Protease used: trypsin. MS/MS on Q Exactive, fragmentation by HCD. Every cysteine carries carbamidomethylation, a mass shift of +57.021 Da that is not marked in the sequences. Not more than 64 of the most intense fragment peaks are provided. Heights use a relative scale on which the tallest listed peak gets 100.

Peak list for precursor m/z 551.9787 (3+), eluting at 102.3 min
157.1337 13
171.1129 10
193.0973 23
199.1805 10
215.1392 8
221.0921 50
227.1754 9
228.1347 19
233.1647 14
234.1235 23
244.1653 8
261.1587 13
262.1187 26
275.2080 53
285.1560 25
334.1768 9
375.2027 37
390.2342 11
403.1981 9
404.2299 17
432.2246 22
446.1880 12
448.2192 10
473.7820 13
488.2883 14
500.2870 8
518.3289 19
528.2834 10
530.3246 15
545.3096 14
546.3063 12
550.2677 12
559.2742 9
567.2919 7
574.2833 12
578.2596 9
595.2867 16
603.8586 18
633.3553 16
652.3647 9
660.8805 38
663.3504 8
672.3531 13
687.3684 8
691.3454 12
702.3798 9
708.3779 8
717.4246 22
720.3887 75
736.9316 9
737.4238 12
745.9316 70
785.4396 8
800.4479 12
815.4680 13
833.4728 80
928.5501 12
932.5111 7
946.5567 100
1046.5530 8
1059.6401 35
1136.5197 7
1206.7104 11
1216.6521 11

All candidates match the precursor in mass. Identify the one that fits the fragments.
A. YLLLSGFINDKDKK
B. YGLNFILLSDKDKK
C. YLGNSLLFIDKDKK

The answer is B. Matched b and y ion counts: 5 for A, 20 for B and 10 for C.

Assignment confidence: 0.99
Peak assignments: [(275.2080, "y2"), (390.2342, "y3"), (518.3289, "y4"), (633.3553, "y5"), (720.3887, "y6"), (833.4728, "y7"), (946.5567, "y8"), (473.7820, "y8++"), (1059.6401, "y9"), (530.3246, "y9++"), (1206.7104, "y10"), (603.8586, "y10++"), (660.8805, "y11++"), (717.4246, "y12++"), (745.9316, "y13++"), (221.0921, "b2"), (334.1768, "b3"), (448.2192, "b4"), (595.2867, "b5"), (708.3779, "b6"), (702.3798, "y6-H2O"), (815.4680, "y7-H2O"), (928.5501, "y8-H2O"), (652.3647, "y11-NH3++"), (736.9316, "y13-H2O++"), (737.4238, "y13-NH3++"), (578.2596, "b5-NH3"), (691.3454, "b6-NH3"), (193.0973, "a2"), (567.2919, "a5"), (546.3063, "parent-NH3+++"), (171.1129, "int(GL)"), (199.1805, "int(IL-CO)"), (227.1754, "int(IL)"), (228.1347, "int(LN)"), (233.1647, "int(FI-CO)"), (234.1235, "int(NF-CO)"), (261.1587, "int(FI)"), (262.1187, "int(NF)"), (285.1560, "int(GLN)"), (375.2027, "int(LNF)"), (432.2246, "int(GLNF)"), (446.1880, "int(SDKD)"), (488.2883, "int(LNFI)")]